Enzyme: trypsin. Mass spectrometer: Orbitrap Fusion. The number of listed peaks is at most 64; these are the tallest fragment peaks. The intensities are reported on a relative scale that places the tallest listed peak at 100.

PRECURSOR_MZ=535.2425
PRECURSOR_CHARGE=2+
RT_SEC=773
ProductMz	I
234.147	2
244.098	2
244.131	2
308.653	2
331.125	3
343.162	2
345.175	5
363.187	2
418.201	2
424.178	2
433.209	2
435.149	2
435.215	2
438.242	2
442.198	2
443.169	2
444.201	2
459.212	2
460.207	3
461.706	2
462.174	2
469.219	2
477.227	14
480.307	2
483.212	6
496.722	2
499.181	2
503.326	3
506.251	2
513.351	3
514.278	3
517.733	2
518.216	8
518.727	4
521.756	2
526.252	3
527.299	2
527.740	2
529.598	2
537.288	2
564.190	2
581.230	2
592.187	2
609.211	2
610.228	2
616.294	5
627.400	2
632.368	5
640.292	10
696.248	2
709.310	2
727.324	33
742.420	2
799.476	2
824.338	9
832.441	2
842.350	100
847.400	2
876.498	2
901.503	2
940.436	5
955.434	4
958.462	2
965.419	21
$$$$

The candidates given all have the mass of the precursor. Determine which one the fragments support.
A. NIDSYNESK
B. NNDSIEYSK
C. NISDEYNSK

Answer: A

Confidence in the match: high
Labelled peaks:
234.15,y2
331.13,int NES
343.16,b3
345.18,y3-H2O
363.19,y3
460.21,y4-NH3
469.22,y8-H2O++
477.23,y4
640.29,y5
709.31,y6-H2O
727.32,y6
824.34,y7-H2O
842.35,y7
955.43,y8